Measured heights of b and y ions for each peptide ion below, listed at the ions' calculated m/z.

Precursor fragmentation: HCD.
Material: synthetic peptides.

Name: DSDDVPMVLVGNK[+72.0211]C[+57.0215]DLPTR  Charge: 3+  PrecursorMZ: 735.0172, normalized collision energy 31
- 175.119 46.66% y1
- 203.066 39.04% b2
- 276.167 7.78% y2
- 301.169 4.21% y5^2
- 318.093 23.78% b3
- 373.219 100.00% y3
- 433.120 67.09% b4
- 486.303 31.57% y4
- 532.189 17.69% b5
- 601.330 27.20% y5
- 629.241 1.74% b6
- 760.282 11.93% b7
- 859.350 7.64% b8
- 885.966 0.37% y15^2
- 972.434 6.32% b9
- 1071.503 0.64% b10
- 1132.542 10.07% y9
- 1242.567 2.13% b12

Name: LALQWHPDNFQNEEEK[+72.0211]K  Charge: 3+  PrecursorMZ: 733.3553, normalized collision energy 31
- 147.113 47.61% y1
- 185.128 100.00% b2
- 347.229 35.94% y2
- 426.271 5.58% b4
- 476.271 29.42% y3
- 562.267 3.13% y8^2
- 605.314 18.10% y4
- 749.409 3.05% b6
- 793.858 2.33% y12^2
- 848.400 37.40% y6
- 886.897 7.10% y13^2
- 976.458 24.45% y7
- 1007.469 12.20% y15^2
- 1042.987 9.83% y16^2
- 1075.532 2.27% b9
- 1123.527 1.88% y8
- 1222.600 14.62% b10
- 1237.570 11.85% y9
- 1352.596 2.32% y10
- 1449.649 62.01% y11

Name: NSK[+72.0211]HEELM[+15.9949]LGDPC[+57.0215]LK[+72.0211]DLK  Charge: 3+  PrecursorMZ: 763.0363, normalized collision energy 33
- 147.113 65.48% y1
- 202.082 9.26% b2
- 260.197 84.47% y2
- 375.224 17.36% y3
- 399.175 22.35% b6^2
- 402.198 20.78% b3
- 424.731 15.19% y6^2
- 455.717 16.19% b7^2
- 529.235 41.70% b8^2
- 539.257 14.38% b4
- 575.340 50.88% y4
- 668.300 39.65% b5
- 688.424 27.95% y5
- 797.342 83.64% b6
- 910.427 100.00% b7
- 1057.462 61.57% b8
- 1117.556 42.77% y9
- 1342.594 20.58% b11

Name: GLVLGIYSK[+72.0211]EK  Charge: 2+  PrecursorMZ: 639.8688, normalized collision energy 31
- 147.113 11.66% y1
- 171.113 61.67% b2
- 270.181 91.36% b3
- 276.155 5.91% y2
- 383.265 2.66% b4
- 420.229 4.34% y6^2
- 440.287 6.62% b5
- 476.271 13.94% y3
- 505.282 2.86% y8^2
- 553.371 1.93% b6
- 554.816 0.73% y9^2
- 563.304 27.12% y4
- 716.434 0.83% b7
- 726.367 53.12% y5
- 803.466 0.57% b8
- 839.451 15.93% y6
- 896.472 100.00% y7
- 1003.582 0.48% b9
- 1009.556 55.18% y8
- 1108.625 6.95% y9

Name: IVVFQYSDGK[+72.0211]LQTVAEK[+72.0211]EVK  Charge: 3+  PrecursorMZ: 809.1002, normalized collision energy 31
- 147.113 87.06% y1
- 213.160 100.00% b2
- 246.181 11.15% y2
- 312.228 34.30% b3
- 388.213 5.03% y6^2
- 459.297 5.24% b4
- 552.301 14.61% y9^2
- 575.340 22.99% y4
- 704.383 24.23% y5
- 750.419 9.53% b6
- 775.420 89.40% y6
- 838.441 3.50% y14^2
- 861.459 5.82% b15^2
- 874.488 70.17% y7
- 975.536 49.93% y8
- 1009.499 20.75% b9
- 1057.536 7.79% y17^2
- 1103.594 45.24% y9
- 1209.615 8.09% b10
- 1216.678 4.12% y10
- 1675.875 1.00% y14

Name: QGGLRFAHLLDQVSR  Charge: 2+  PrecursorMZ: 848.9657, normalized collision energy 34
- 175.119 97.90% y1
- 186.087 24.44% b2
- 243.109 66.46% b3
- 262.151 11.66% y2
- 356.193 39.87% b4
- 434.233 100.00% b8^2
- 490.775 27.39% b9^2
- 593.322 15.99% y10^2
- 604.830 96.09% b11^2
- 659.362 14.95% b6
- 730.399 47.24% b7
- 867.458 39.23% b8
- 1185.637 21.83% y10
- 1208.653 12.92% b11